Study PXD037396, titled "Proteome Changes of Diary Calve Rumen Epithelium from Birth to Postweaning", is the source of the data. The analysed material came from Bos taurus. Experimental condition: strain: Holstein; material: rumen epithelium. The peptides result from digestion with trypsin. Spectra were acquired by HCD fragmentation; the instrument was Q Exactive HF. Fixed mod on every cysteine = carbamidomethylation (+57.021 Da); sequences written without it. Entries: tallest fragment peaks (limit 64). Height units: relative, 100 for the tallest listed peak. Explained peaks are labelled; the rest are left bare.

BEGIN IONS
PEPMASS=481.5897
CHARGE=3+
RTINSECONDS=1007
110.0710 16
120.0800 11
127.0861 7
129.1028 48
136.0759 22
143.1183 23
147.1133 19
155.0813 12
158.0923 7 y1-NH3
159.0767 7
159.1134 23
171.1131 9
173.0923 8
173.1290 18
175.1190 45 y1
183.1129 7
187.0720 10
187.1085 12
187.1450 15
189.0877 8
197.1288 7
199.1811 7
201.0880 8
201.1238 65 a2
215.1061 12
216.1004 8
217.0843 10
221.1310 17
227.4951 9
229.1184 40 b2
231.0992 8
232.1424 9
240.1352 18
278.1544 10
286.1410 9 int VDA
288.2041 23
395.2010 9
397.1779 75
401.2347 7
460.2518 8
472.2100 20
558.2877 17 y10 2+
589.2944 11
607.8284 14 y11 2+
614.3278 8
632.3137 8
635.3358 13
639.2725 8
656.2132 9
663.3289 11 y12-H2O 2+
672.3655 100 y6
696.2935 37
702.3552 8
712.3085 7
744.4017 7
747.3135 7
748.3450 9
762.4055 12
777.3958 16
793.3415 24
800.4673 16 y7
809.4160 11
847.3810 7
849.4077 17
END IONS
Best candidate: VEVDAEKPGLTER
Certainty: 90%
Could also be: nothing close
Molecular formula: C61H103N17O23
Calculated mass: 1441.7413 Da
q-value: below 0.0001
Measured neutral mass: 1441.747 Da
Order not fixed by the main ion series: V1-E2, D4-E6, P8-E12